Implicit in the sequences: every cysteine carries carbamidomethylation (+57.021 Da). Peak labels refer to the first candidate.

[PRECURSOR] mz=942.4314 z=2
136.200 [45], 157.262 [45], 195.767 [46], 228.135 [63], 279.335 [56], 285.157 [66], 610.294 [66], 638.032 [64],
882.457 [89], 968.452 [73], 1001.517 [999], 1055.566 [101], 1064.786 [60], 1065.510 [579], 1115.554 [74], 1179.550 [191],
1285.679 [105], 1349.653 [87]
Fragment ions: b2 (228.135), int GLN (285.157), y8 (968.452), y9-CH4SO (1001.517), y9 (1065.510), y10-CH4SO (1115.554), y10 (1179.550), y12 (1349.653)
Peptide: INM[Oxidation]CGLNPANVQYM[Oxidation]AR
Confidence in the match: 90%
Other contenders: none
Modifications: oxidation on M3 and oxidation on M14
Chemical formula: C77H126N24O25S3
Precursor mass error: -0.3 ppm
Share of listed intensity explained: 76%
Cleavages seen: 5 of 15
From protein: Aspartate aminotransferase (LOC113492937, A0A7E5VE02)
Taxon: Trichoplusia ni
Measured neutral mass: 1882.848 Da
Order taken from the database: I1-N2, M3-C4, G5-L6, A9-R16

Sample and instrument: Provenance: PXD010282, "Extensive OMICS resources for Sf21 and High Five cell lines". Species in the dataset: Spodoptera frugiperda and Trichoplusia ni. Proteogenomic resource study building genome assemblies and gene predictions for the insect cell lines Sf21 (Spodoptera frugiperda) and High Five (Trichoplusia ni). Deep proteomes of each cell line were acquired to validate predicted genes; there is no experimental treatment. Proteins were digested with trypsin. Multiply charged fragments may be listed at their singly charged m/z, since the data were charge-deconvoluted.